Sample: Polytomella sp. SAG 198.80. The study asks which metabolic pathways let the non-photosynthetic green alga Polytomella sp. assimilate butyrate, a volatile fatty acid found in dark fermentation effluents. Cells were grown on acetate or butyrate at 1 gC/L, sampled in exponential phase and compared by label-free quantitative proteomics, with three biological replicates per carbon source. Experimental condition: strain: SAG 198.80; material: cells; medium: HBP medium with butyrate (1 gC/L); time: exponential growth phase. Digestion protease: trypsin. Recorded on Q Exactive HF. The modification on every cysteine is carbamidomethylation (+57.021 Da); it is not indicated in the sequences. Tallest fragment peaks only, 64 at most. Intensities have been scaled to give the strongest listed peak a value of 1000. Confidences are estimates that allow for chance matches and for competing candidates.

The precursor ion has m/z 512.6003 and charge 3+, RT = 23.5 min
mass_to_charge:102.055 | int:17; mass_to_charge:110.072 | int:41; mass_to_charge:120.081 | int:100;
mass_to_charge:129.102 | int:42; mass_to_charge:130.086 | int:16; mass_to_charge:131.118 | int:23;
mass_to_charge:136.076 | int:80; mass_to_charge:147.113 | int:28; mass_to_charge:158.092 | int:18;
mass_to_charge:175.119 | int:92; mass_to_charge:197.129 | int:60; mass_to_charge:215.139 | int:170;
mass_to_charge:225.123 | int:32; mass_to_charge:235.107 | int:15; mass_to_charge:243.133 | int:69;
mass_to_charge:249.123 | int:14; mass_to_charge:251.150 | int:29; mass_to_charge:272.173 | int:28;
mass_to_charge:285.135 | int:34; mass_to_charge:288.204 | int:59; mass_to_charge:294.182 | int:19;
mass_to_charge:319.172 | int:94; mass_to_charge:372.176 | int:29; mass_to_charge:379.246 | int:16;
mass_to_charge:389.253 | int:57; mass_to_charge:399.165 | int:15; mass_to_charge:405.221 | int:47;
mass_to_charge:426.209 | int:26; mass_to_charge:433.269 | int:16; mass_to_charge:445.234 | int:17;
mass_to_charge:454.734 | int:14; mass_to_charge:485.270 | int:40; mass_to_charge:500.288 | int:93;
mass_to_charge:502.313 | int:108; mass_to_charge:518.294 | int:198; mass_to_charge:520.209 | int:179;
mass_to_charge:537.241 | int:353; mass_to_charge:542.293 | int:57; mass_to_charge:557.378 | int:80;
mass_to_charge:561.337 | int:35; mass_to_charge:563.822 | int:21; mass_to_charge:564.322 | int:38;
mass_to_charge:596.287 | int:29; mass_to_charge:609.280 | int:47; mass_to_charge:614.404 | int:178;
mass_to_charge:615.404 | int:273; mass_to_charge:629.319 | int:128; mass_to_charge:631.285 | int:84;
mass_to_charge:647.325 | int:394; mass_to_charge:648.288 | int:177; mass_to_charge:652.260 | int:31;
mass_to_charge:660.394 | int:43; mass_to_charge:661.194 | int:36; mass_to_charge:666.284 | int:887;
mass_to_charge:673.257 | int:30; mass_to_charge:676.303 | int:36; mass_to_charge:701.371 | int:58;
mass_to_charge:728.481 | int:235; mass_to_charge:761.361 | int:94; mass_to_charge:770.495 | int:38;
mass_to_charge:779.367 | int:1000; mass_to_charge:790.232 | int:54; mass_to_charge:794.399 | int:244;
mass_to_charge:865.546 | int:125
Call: KIHFSEFEETLR - near certain, 99%
Modified residues: none
Calculated monoisotopic mass: 1534.7780 Da
Explained intensity: 16%
Bond coverage: 7 of 11
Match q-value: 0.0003
Residues the ladder does not order: K1-H3, F4-E6
Peaks accounted for: y6 794.399; y4 518.294; y5-H2O 629.319; immonium F 120.081; y4-H2O 500.288; y1 175.119; y2 288.204; y3 389.253; immonium H 110.072; y1-NH3 158.092; immonium E 102.055; b7^2 445.234; b3 379.246